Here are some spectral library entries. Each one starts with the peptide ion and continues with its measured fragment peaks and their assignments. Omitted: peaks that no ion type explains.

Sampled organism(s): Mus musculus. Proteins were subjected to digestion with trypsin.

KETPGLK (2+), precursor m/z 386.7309
102.055 17 E immonium
129.102 100 y1-H2O
130.086 28 y1-NH3
147.113 31 y1
230.151 12 a2
240.133 9 b2-H2O
241.117 5 b2-NH3
260.196 5 y2
268.165 8 internal PGL
341.182 7 b3-H2O
342.165 5 b3-NH3
369.212 10 internal TPGL
378.218 36 precursor-NH3^2+
414.270 42 y4
496.242 7 b5-NH3
513.267 5 b5
515.317 26 y5
608.336 6 b6-H2O
626.352 16 b6
644.362 34 y6
Probability: 99%

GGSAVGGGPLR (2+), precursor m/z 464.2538
115.050 16 b2
129.102 32 internal VG-CO
143.118 6 internal AV-CO
157.097 4 internal VG
159.077 3 internal SA
171.113 3 internal AV
175.119 19 y1
184.072 16 b3-H2O
202.082 14 b3
212.104 3 internal GGP
228.135 3 internal AVG
245.125 7 a4
255.109 24 b4-H2O
273.119 15 b4
344.192 6 a5
354.177 4 b5-H2O
372.190 3 b5
442.281 3 y4
499.301 13 y5
539.298 4 y6-NH3
556.320 100 y6
655.388 34 y7
726.422 8 y8
Probability: 99%

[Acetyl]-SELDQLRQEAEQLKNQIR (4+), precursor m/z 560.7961
101.071 24 Q immonium
102.055 95 a1
130.050 68 b1
175.119 37 y1
201.122 10 internal LD-CO
229.118 8 internal LD
241.081 57 b2-H2O
244.092 13 internal DQ
259.092 15 b2
329.702 16 y5^2+
416.259 8 y3
441.763 19 y7-NH3^2+
504.946 20 y12^3+
513.276 12 y4-NH3
530.305 74 y4
542.641 28 y13^3+
550.318 18 y9^2+
556.543 10 precursor-NH3^4+
585.327 42 y14^3+
623.670 100 y15^3+
658.399 68 y5
661.364 82 y16^3+
704.377 32 y17^3+
771.490 43 y6
899.542 19 y7
926.484 9 y15-NH3^2+
935.003 19 y15^2+
1028.578 11 y8
1194.582 8 b10-H2O
1212.594 14 b10
Probability: 99%

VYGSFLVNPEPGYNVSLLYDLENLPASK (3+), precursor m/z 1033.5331
120.081 6 F immonium
129.102 7 y1-H2O
130.086 4 y1-NH3
136.076 17 Y immonium
147.113 6 y1
169.097 5 internal PA
186.124 4 internal VN-CO
201.124 5 internal SL
212.103 4 internal NP
214.119 3 internal VN
216.135 4 y2-H2O
227.103 3 internal PE
234.145 17 y2
235.145 5 a2
256.129 6 internal PAS
305.182 6 y3
318.144 4 internal PGY
384.225 6 y4-H2O
392.181 5 internal LYD
402.235 100 y4
405.215 4 internal GSFL
432.187 17 internal PGYN
515.318 9 y5
531.257 15 internal PGYNV
536.248 5 b5-H2O
554.260 3 b5
618.290 5 internal PGYNVS
629.363 12 y6
639.353 6 a6
649.336 8 b6-H2O
658.280 6 internal PEPGYN
667.345 17 b6
738.418 5 a7
758.405 12 y7
766.413 16 b7
863.433 8 b8-NH3
880.456 13 b8
986.516 21 y9
1106.552 12 b10
1149.578 33 y10
1262.660 16 y11
1375.739 5 y12
1462.772 13 y13
Probability: 99%